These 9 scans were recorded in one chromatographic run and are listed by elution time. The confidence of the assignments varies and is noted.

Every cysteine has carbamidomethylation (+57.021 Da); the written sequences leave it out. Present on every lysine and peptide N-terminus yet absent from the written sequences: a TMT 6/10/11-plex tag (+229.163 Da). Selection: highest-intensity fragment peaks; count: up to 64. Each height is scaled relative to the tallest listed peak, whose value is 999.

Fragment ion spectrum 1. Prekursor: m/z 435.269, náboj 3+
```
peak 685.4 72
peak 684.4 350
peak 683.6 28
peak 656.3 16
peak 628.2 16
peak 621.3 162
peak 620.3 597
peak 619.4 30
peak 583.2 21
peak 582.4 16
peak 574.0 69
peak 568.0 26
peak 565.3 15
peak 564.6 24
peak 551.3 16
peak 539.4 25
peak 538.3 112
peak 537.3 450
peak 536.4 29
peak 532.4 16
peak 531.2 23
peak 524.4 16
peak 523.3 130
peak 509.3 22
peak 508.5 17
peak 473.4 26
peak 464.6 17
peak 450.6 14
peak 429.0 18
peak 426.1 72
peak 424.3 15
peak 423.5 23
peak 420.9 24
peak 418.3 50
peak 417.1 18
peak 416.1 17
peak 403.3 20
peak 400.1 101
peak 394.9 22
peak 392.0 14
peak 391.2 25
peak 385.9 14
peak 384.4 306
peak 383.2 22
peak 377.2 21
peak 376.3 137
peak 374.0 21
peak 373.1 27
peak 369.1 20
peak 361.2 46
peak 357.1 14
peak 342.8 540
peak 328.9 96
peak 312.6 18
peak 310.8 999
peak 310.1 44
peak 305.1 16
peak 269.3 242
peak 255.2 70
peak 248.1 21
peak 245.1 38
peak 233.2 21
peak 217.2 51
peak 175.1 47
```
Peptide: VAHFPFK
Probability correct: 0.99
Other candidates: none in contention
Calculated monoisotopic mass: 1302.7854 Da
Assigned peaks: 310.8 -> y3^2, 620.3 -> y3, 342.8 -> b4^2, 537.3 -> b3, 684.4 -> b4, 384.4 -> y4^2, 269.3 -> b3^2, 621.3 -> y3 M+1, 376.3 -> y1, 523.3 -> y2, 538.3 -> b3 M+1, 400.1 -> b2, 685.4 -> b4 M+1, 391.2 -> b5^2, 509.3 -> a3, 377.2 -> y1 M+1, 524.4 -> y2 M+1

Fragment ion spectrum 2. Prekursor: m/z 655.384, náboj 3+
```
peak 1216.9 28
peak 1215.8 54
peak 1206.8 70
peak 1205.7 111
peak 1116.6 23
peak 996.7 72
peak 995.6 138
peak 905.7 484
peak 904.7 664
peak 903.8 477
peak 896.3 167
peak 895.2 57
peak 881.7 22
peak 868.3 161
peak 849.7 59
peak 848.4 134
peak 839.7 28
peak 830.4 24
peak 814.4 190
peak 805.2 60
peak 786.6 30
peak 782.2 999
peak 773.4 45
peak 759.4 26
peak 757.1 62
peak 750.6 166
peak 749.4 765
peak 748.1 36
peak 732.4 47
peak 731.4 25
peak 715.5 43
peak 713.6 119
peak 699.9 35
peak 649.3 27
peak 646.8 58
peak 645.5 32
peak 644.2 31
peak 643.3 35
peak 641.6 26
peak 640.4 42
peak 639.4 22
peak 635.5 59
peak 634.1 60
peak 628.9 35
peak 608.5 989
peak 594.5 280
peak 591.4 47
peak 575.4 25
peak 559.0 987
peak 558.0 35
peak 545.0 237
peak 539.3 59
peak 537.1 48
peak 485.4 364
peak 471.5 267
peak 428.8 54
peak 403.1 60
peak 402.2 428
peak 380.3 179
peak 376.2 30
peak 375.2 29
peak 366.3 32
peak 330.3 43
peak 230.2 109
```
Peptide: GDKPIFVPLSNYR
Probability correct: 0.99
Other candidates: none in contention
Calculated monoisotopic mass: 1963.1297 Da
Assigned peaks: 782.2 -> y11^2, 608.5 -> b7^2, 559.0 -> b6^2, 749.4 -> y6, 402.2 -> b2, 485.4 -> b5^2, 594.5 -> y10-H2O^2, 814.4 -> b11^2, 380.3 -> b3^2, 750.6 -> y6 M+1, 995.6 -> y8, 848.4 -> y7, 713.6 -> b9^2, 1205.7 -> y10, 996.7 -> y8 M+1, 1206.8 -> y10 M+1, 757.1 -> b10^2, 403.1 -> b2 M+1, 539.3 -> y4, 428.8 -> b4^2, 1215.8 -> b7, 732.4 -> y6-NH3, 375.2 -> y6^2, 1216.9 -> b7 M+1, 839.7 -> y12^2, 759.4 -> b3, 1116.6 -> b6

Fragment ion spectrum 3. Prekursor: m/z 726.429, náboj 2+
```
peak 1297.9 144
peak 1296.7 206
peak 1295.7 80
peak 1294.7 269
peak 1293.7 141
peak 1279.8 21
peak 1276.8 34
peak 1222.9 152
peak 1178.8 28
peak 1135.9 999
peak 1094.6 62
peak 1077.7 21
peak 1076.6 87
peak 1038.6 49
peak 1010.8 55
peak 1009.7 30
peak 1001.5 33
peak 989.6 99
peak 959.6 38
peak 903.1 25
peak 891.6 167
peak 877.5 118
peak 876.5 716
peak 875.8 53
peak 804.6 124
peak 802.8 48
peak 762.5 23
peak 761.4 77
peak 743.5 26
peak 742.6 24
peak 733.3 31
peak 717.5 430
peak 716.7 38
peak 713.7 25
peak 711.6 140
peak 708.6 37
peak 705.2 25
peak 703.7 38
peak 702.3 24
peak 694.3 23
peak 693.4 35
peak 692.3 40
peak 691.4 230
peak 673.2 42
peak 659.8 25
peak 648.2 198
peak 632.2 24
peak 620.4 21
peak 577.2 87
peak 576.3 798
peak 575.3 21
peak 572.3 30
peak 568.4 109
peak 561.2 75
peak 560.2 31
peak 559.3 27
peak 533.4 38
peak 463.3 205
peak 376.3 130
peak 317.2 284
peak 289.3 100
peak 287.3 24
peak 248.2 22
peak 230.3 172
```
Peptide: SPFSLDLSK
Probability correct: 0.99
Other candidates: none in contention
Calculated monoisotopic mass: 1450.8437 Da
Assigned peaks: 1135.9 -> y8, 576.3 -> y3, 876.5 -> b6, 717.5 -> prec-H2O^2, 317.2 -> b1, 691.4 -> y4, 463.3 -> y2, 648.2 -> b4, 891.6 -> y6, 376.3 -> y1, 804.6 -> y5, 877.5 -> b6 M+1, 568.4 -> y8^2, 289.3 -> a1, 989.6 -> b7, 1076.6 -> b8, 577.2 -> y3 M+1, 761.4 -> b5, 561.2 -> b3, 1038.6 -> y7, 692.3 -> y4 M+1, 533.4 -> a3, 743.5 -> b5-H2O, 762.5 -> b5 M+1, 620.4 -> a4, 1077.7 -> b8 M+1

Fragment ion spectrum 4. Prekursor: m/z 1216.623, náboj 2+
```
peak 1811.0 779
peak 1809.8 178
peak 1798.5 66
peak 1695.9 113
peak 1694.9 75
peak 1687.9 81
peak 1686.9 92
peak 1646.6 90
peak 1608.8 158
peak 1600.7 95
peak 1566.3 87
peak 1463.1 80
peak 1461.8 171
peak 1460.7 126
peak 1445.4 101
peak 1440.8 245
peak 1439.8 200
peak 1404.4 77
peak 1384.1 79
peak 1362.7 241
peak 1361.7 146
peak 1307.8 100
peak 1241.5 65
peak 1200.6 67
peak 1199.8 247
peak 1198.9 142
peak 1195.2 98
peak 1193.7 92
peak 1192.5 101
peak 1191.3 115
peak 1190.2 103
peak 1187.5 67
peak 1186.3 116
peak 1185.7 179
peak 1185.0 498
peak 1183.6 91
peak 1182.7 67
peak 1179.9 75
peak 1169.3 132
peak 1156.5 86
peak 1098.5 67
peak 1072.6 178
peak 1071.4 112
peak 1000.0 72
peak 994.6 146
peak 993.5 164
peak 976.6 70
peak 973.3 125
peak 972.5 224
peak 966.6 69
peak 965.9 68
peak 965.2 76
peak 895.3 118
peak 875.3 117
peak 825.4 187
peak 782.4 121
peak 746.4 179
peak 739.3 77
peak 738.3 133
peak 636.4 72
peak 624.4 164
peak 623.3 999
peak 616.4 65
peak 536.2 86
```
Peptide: LFQQSCPTGLVFSN[Deamidated]SCK
Probability correct: 0.99
Other candidates: none in contention
Calculated monoisotopic mass: 2431.2281 Da
Assigned peaks: 623.3 -> y3, 972.5 -> y6, 1439.8 -> y11, 825.4 -> y5, 746.4 -> b4, 1072.6 -> b7-H2O, 1809.8 -> b14, 993.5 -> b6, 624.4 -> y3 M+1, 1361.7 -> b10, 738.3 -> y4, 1460.7 -> b11, 1686.9 -> y13, 536.2 -> y2, 1687.9 -> y13 M+1, 739.3 -> y4 M+1, 1694.9 -> b13, 976.6 -> b6-NH3

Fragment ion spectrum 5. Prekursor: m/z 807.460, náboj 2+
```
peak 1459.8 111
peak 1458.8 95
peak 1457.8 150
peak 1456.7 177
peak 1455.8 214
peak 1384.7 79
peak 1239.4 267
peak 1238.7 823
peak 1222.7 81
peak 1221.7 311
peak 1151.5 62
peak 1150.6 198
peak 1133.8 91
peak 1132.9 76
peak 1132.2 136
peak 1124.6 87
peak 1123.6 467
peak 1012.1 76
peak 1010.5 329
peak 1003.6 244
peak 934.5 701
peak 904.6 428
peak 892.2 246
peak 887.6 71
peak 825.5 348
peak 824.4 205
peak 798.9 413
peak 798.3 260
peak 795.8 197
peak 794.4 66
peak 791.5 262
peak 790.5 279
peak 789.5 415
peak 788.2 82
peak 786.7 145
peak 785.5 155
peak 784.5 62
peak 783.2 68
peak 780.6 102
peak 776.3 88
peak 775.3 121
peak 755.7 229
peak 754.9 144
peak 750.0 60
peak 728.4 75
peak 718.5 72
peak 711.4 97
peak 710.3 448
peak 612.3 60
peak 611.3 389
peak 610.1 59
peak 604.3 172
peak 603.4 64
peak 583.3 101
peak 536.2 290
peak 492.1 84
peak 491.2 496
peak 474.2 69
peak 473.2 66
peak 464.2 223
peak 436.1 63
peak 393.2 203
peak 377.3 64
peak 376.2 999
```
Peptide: YAFVNWIN[Deamidated]K
Probability correct: 0.99
Other candidates: none in contention
Calculated monoisotopic mass: 1612.9019 Da
Assigned peaks: 376.2 -> y1, 1238.7 -> b8, 491.2 -> y2, 1123.6 -> b7, 710.3 -> b4, 904.6 -> y5, 798.9 -> prec-H2O^2, 611.3 -> b3, 1010.5 -> b6, 1221.7 -> y8, 1003.6 -> y6, 464.2 -> b2, 824.4 -> b5, 393.2 -> b1, 1150.6 -> y7, 604.3 -> y3, 583.3 -> a3, 711.4 -> b4 M+1, 1124.6 -> b7 M+1, 492.1 -> y2 M+1, 1222.7 -> y8 M+1, 474.2 -> y2-NH3, 473.2 -> y2-H2O, 377.3 -> y1 M+1, 436.1 -> a2, 1151.5 -> y7 M+1, 612.3 -> b3 M+1

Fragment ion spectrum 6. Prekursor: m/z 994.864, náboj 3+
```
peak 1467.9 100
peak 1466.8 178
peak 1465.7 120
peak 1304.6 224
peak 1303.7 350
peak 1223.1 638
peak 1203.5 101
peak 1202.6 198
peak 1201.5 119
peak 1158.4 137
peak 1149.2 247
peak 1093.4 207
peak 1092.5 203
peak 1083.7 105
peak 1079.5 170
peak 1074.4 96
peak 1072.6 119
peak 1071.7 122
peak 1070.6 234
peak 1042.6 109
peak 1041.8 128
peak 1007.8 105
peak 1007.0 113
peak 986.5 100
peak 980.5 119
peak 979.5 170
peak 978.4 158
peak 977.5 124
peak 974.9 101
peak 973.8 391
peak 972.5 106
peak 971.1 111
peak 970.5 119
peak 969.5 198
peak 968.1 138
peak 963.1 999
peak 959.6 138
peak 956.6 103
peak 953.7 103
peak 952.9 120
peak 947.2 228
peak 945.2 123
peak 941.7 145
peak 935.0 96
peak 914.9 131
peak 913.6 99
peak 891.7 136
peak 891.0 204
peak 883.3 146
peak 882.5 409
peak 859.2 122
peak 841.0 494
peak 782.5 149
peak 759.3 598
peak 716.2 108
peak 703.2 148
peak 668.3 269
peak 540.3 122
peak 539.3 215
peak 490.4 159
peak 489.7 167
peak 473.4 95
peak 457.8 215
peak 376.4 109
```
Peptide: KEM[Oxidation]DPVTQLYTMTSTLEYK selected as M+1
Probability correct: 0.65
Other candidates: KEM[Oxidation]DPVTQ[Deamidated]LYTMTSTLEYK (confidence 0.30)
The extra dalton could be deamidation or an isotope peak.
Assigned peaks under the best match: 759.3 -> b9^2, 882.5 -> y5, 1303.7 -> b18^2, 668.3 -> y3, 1070.6 -> y7, 539.3 -> y2, 891.0 -> b11^2, 969.5 -> y6, 489.7 -> b4^2, 978.4 -> b4, 883.3 -> y5 M+1, 1071.7 -> y7 M+1, 1465.7 -> y10, 1201.5 -> y8, 970.5 -> y6 M+1, 1007.0 -> b13^2, 376.4 -> y1, 956.6 -> b12^2

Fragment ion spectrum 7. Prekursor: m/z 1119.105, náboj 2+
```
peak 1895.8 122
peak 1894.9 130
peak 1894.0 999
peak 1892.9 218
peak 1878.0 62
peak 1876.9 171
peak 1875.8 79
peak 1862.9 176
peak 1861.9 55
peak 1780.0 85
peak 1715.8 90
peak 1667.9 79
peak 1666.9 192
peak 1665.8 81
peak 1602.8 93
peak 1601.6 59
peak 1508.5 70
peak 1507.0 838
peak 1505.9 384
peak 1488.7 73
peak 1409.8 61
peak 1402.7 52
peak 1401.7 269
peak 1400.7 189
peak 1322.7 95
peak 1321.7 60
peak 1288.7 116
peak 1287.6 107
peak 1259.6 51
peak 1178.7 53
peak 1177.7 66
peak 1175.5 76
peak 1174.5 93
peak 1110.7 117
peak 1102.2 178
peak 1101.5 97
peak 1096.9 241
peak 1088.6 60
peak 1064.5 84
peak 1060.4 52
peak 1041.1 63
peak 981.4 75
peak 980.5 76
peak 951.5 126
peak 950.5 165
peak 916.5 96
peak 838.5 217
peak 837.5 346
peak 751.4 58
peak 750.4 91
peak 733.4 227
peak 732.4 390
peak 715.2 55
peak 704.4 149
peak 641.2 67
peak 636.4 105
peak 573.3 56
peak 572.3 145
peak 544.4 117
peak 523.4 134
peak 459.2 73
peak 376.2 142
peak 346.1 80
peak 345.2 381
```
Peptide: N[Deamidated]NLCPSGSNIISNLFK
Probability correct: 0.70
Other candidates: NN[Deamidated]LCPSGSNIISNLFK (confidence 0.25)
Positional isomers that this scan does not fully resolve.
Assigned peaks under the best match: 732.4 -> b4, 1505.9 -> y12, 345.2 -> b1, 837.5 -> y5, 1892.9 -> y15, 838.5 -> y5 M+1, 1400.7 -> b11, 950.5 -> y6, 572.3 -> b3, 376.2 -> y1, 523.4 -> y2, 951.5 -> y6 M+1, 544.4 -> a3, 1287.6 -> b10, 636.4 -> y3, 916.5 -> b6, 1174.5 -> b9, 750.4 -> y4, 1665.8 -> y13, 1875.8 -> y15-NH3, 1175.5 -> b9 M+1, 459.2 -> b2, 1488.7 -> y12-NH3, 1177.7 -> y8, 1321.7 -> y10, 1601.6 -> b13, 751.4 -> y4 M+1, 573.3 -> b3 M+1, 715.2 -> b4-NH3, 1861.9 -> b15, 1178.7 -> y8 M+1, 1060.4 -> b8, 1259.6 -> a10

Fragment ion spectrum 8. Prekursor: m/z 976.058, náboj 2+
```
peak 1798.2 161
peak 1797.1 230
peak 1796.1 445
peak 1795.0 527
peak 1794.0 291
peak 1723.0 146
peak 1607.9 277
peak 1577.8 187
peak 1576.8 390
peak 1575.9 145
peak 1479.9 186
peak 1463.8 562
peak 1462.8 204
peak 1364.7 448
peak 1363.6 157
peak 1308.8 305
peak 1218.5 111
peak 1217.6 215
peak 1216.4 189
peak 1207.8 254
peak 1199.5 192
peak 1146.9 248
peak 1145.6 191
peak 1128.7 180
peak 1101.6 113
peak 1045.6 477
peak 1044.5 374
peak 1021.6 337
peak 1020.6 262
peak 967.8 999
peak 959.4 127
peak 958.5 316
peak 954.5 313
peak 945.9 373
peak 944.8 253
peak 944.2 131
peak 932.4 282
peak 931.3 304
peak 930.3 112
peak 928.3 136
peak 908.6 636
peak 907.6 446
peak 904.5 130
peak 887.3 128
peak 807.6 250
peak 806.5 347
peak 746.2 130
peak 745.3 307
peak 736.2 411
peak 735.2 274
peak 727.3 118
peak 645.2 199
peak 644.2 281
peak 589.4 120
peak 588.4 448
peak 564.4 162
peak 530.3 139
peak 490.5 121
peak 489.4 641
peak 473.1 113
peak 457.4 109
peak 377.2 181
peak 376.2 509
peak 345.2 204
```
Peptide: N[Deamidated]QGNTWLTAFVLK
Probability correct: 0.85
Other candidates: NQ[Deamidated]GNTWLTAFVLK (confidence 0.05); NQGN[Deamidated]TWLTAFVLK (confidence 0.05)
Positional isomers that this scan does not fully resolve.
Calculated monoisotopic mass: 1950.0980 Da
Assigned peaks under the best match: 967.8 -> prec-NH3^2, 489.4 -> y2, 376.2 -> y1, 588.4 -> y3, 907.6 -> y6, 1044.5 -> b7, 806.5 -> y5, 745.3 -> b5, 931.3 -> b6, 644.2 -> b4, 735.2 -> y4, 1020.6 -> y7, 345.2 -> b1, 1462.8 -> b11, 1199.5 -> b9-NH3, 1145.6 -> b8, 1216.4 -> b9, 377.2 -> y1 M+1, 1363.6 -> b10, 1575.9 -> b12, 530.3 -> b3, 746.2 -> b5 M+1, 490.5 -> y2 M+1, 589.4 -> y3 M+1, 727.3 -> b5-H2O, 473.1 -> b2

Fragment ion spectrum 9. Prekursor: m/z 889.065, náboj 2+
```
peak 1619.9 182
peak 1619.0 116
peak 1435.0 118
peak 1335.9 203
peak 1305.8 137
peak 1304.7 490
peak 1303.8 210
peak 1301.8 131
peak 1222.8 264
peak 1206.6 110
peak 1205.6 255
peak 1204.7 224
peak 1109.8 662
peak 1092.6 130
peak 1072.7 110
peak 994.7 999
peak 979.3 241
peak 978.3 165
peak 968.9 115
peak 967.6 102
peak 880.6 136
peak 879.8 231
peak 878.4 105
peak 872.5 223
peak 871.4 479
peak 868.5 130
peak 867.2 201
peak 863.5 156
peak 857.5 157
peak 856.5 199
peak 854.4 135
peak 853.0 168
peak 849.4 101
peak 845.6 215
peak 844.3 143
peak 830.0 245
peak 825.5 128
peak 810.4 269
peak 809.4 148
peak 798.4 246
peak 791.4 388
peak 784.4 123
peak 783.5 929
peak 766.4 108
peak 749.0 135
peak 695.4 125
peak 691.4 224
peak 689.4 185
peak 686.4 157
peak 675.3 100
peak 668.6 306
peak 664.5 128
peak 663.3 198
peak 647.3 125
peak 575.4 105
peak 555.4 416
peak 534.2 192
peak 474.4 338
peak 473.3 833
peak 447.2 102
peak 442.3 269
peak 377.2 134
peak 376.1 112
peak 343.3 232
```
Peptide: LVLLN[Deamidated]AIYLSAK
Probability correct: 0.99
Other candidates: none in contention
Calculated monoisotopic mass: 1776.1167 Da
Assigned peaks: 994.7 -> y7, 783.5 -> b5, 1109.8 -> y8, 555.4 -> b3, 668.6 -> b4, 442.3 -> b2, 810.4 -> y5, 1222.8 -> y9, 1205.6 -> y9-NH3, 343.3 -> b1, 1204.7 -> y9-H2O, 1335.9 -> y10, 534.2 -> y3, 854.4 -> b6, 647.3 -> y4, 784.4 -> b5 M+1, 1435.0 -> y11, 376.1 -> y1, 1206.6 -> y9-NH3 M+1, 766.4 -> b5-NH3, 967.6 -> b7, 447.2 -> y2

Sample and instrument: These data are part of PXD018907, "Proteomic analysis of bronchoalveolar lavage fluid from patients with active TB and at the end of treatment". Source species: Homo sapiens. Digestion was done with trypsin. Precursors were fragmented using CID; instrument: Orbitrap Fusion Lumos. Low-resolution MS/MS; allow 0.5 m/z on fragment masses.